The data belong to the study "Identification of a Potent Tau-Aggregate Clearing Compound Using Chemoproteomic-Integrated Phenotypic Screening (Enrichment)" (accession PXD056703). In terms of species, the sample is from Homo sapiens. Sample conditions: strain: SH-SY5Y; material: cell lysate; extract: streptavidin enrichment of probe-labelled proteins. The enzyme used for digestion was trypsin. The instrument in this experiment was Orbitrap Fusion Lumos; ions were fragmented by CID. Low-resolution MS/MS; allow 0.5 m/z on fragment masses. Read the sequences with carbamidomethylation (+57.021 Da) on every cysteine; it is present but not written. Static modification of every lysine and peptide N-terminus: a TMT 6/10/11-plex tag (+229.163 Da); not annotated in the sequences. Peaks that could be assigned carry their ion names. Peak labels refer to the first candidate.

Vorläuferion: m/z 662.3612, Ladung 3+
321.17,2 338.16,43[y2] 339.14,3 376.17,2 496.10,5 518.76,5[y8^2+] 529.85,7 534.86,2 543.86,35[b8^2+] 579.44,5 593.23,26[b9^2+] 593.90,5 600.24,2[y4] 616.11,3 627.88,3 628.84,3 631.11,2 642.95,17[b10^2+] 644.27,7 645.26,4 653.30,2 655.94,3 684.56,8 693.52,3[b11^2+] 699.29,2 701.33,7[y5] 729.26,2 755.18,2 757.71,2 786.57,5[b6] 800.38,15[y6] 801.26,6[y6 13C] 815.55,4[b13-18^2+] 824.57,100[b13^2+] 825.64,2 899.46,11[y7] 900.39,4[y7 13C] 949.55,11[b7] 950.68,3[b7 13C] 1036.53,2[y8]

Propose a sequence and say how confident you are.
VLSSLGYHVVTFDYR
Estimated confidence: 0.99

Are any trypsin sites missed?
Zero missed sites.

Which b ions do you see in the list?
b6, b7, b8, b9, b10, b11 and b13.

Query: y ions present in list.
y2, y4, y5, y6, y7 and y8.

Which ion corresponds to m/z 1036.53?
The m/z 1036.53 peak is y8, meaning the last 8 residues (HVVTFDYR), charge 1+.